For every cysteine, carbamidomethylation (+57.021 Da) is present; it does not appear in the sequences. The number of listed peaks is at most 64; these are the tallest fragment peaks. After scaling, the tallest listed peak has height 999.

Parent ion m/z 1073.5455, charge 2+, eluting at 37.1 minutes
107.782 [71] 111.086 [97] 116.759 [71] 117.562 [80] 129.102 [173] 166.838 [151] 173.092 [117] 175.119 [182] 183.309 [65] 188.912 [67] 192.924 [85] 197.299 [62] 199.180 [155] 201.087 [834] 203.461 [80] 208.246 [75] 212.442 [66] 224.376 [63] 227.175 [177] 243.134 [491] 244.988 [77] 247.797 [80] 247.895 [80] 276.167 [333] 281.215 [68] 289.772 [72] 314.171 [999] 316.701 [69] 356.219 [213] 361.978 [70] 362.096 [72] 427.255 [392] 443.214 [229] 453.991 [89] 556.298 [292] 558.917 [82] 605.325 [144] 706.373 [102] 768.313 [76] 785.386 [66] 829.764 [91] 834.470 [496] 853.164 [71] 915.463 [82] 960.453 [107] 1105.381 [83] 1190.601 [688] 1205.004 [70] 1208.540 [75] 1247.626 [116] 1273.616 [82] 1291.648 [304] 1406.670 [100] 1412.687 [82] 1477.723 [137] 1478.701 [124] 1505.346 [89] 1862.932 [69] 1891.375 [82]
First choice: AEILEIADTPSGDKTSLETR
Estimated confidence: very strong
PTMs: none
Chemical formula: C90H152N24O36
Calculated monoisotopic mass: 2145.0801 Da
Error: -1.7 ppm
Source protein: Annexin A6 (ANXA6, P08133)
Protein positions: 527-546
Organism: Homo sapiens
Observed mass: 2145.076 Da
Peak assignments: b3+ = 314.17, b2+ = 201.09, y11+ = 1190.60, y7+ = 834.47, internal EI = 243.13, b4+ = 427.26, y2+ = 276.17, y12+ = 1291.65, b5+ = 556.30, internal EIL = 356.22, y1+ = 175.12, internal IL = 227.18, internal IL-CO = 199.18, y5+ = 605.33, y14+ = 1477.72, a2+ = 173.09, y6+ = 706.37, y13+ = 1406.67

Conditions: Taxon: Homo sapiens. The sample: clinical group: histologically normal; time: adult; material: B cells; extract: basic reversed-phase peptide fractionation; method: basic reversed-phase fractionation, LTQ Orbitrap Velos; fraction: 20. Fragmentation technique: HCD.